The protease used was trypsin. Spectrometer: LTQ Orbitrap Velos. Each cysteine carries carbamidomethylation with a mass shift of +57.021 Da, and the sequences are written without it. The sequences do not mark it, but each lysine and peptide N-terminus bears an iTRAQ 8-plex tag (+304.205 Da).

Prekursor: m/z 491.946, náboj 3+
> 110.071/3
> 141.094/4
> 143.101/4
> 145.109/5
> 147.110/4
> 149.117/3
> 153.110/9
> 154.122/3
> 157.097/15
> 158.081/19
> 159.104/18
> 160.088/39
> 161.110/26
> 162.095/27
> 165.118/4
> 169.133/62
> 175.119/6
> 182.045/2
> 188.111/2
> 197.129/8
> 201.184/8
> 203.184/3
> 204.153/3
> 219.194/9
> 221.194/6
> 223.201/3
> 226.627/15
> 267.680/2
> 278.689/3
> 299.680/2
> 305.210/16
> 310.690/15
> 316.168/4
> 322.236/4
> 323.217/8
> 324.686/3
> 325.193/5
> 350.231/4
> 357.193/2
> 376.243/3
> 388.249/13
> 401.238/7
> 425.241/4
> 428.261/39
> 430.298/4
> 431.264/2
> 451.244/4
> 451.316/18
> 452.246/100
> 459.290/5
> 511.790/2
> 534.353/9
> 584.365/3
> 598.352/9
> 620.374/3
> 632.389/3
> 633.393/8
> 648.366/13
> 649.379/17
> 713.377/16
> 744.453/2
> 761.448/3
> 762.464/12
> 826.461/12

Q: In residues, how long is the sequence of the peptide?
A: It has 7 residues.

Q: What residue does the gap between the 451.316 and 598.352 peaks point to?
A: The gap comes to 147.036. The residue that fits is methionine (M) with oxidation, residue mass 147.035.

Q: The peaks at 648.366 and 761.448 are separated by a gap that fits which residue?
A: Measured gap 113.082 versus residue mass 113.084: a match to leucine or isoleucine (L/I).

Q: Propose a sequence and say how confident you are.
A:
* M[+15.9949]PVIDM[+15.9949]K	firm, 99%

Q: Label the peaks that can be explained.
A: {"267.680": "y2-CH4SO(2+)", "299.680": "y2(2+)", "305.210": "tag ion", "325.193": "y3-CH4SO(2+)", "357.193": "y3(2+)", "425.241": "internal PVID", "451.316": "y1", "452.246": "b1", "511.790": "y6(2+)", "534.353": "y2-CH4SO", "584.365": "b3-CH4SO", "598.352": "y2", "620.374": "a3", "648.366": "b3", "649.379": "y3-CH4SO", "713.377": "y3", "761.448": "b4", "762.464": "y4-CH4SO", "826.461": "y4"}

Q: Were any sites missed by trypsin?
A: None were missed.